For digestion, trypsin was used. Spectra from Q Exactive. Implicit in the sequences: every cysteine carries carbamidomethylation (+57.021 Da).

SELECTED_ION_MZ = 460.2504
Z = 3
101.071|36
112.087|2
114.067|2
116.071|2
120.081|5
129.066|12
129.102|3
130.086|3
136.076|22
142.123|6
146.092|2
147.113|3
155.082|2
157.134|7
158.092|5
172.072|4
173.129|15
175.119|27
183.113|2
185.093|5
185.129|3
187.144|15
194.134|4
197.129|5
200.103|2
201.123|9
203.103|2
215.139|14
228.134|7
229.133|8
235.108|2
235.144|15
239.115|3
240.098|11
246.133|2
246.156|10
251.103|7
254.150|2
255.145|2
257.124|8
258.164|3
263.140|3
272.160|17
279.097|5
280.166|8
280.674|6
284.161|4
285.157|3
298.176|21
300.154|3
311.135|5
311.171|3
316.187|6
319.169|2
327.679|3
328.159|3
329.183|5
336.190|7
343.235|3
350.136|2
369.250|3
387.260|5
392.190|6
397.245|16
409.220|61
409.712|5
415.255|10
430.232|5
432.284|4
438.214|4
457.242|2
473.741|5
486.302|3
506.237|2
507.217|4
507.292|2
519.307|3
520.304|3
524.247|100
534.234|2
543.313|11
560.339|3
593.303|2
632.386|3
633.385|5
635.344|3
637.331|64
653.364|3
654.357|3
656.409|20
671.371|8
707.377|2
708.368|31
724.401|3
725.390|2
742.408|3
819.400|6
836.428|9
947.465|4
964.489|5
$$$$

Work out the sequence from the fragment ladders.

For precursor m/z 460.2504 and charge 3+: neutral mass 1377.729 Da.

y ladder from the C-terminus, baseline water + proton = 19.018:
y1 175.119: +156.101 = R
y2 246.156: +71.037 = A
y3 409.220: +163.064 = Y
y4 524.247: +115.027 = D
y5 637.331: +113.084 = L/I
y6 708.368: +71.037 = A
y7 836.428: +128.060 = Q
y8 964.489: +128.061 = Q
Beyond the last y ion, up to the whole peptide (MH+): 414.25 = a gap of unknown composition

From the N-terminus, the b series, with one proton (1.007) as its origin:
b2 215.139: +214.132 = maybe L/I + T; order not shown
b3 316.187: +101.048 = T
b4 415.255: +99.068 = V
b5 543.313: +128.058 = Q
b6 671.371: +128.058 = Q
b7 742.408: +71.037 = A

Partial sequence: [214.132 Da]TVQQALDYAR. Each L may be isoleucine.

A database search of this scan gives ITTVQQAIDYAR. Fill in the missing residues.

The gap of 214.132 is IT, calculated 214.132.
Calculated mass 1377.725 Da; observed 1377.729 Da.

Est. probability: 0.99
Peak identities:
175.119	y1
246.156	y2
409.220	y3
524.247	y4
637.331	y5
319.169	y5++
708.368	y6
836.428	y7
964.489	y8
215.139	b2
316.187	b3
415.255	b4
543.313	b5
671.371	b6
742.408	b7
158.092	y1-NH3
392.190	y3-NH3
506.237	y4-H2O
507.217	y4-NH3
819.400	y7-NH3
409.712	y7-H2O++
947.465	y8-NH3
473.741	y8-H2O++
197.129	b2-H2O
298.176	b3-H2O
397.245	b4-H2O
653.364	b6-H2O
724.401	b7-H2O
725.390	b7-NH3
187.144	a2
387.260	a4
157.134	int. AI-CO
173.129	int. TV-CO
183.113	int. TV-H2O
185.093	int. TT-H2O
185.129	int. AI
200.103	int. QA
201.123	int. TV
203.103	int. TT
228.134	int. VQ
235.108	int. YA
251.103	int. DY-CO
257.124	int. QQ
279.097	int. DY
300.154	int. AID
311.171	int. TVQ-H2O
328.159	int. QQA
329.183	int. TVQ
350.136	int. DYA
430.232	int. TTVQ
457.242	int. TVQQ
101.071	imm. Q
112.087	imm. R-NH3
136.076	imm. Y